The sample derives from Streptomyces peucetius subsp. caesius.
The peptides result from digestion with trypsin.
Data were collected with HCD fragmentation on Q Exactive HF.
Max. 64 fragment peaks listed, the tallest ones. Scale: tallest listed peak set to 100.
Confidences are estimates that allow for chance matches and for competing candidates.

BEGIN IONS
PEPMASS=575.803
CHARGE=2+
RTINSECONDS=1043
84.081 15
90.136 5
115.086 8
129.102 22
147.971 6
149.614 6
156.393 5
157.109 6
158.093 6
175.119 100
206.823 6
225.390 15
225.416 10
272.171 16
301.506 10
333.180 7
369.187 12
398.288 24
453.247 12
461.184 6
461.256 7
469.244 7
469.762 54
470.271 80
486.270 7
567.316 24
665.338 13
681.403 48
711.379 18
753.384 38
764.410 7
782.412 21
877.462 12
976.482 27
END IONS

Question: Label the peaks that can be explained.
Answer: 175.119 y1; 469.762 y8++; 976.482 b9; 782.412 y7; 711.379 y6; 665.338 b6; 369.187 b3; 486.270 y4; 461.256 y8-NH3++; 469.244 y4-NH3; 764.410 y7-H2O; 158.093 y1-NH3; 157.109 y1-H2O

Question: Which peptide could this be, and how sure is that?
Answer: {"PDRAPQPVDR": "near certain, 99%"}

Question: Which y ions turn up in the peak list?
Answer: y1, y4, y6, y7 and y8.

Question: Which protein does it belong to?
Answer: Acyl-CoA dehydrogenase family protein (OGH68_05850, A0ABY6I230), residues 2 to 11.